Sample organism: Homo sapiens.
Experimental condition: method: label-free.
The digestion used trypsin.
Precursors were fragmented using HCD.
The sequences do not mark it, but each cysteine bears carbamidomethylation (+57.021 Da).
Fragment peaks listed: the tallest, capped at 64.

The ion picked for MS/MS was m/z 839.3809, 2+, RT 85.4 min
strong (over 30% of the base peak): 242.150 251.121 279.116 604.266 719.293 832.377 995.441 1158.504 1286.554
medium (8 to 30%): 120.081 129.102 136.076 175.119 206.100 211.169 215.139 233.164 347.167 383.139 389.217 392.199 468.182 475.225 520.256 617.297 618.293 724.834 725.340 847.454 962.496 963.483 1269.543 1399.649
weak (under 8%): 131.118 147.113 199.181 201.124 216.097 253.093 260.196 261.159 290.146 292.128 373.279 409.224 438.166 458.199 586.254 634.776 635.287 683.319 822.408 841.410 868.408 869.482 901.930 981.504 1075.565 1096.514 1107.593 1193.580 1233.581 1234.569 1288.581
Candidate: MFLQYYLN(+0.98)EQGDR [99%]
Modified residues: deamidation on N8
Chemical formula: C75H108N18O24S
Calculated monoisotopic mass: 1676.7505 Da
Precursor mass error: -1.9 ppm
Taxon: Homo sapiens
Order not fixed by the main ion series: M1-F2
What each peak is: 1158.504 is y9, 251.121 is a2, 995.441 is y8, 279.116 is b2, 719.293 is y6, 832.377 is y7, 1286.554 is y10, 604.266 is y5, 242.150 is internal-LQ, 1269.543 is y10-NH3, 120.081 is F immonium, 175.119 is y1, 392.199 is b3, 1399.649 is y11, 389.217 is internal-FLQ, 233.164 is internal-FL-CO, 136.076 is Y immonium, 475.225 is y4, 520.256 is b4, 347.167 is y3, 634.776 is y10-H2O^2, 683.319 is b5, 290.146 is y2, 261.159 is internal-FL, 292.128 is internal-QY, 586.254 is y5-H2O, 458.199 is y4-NH3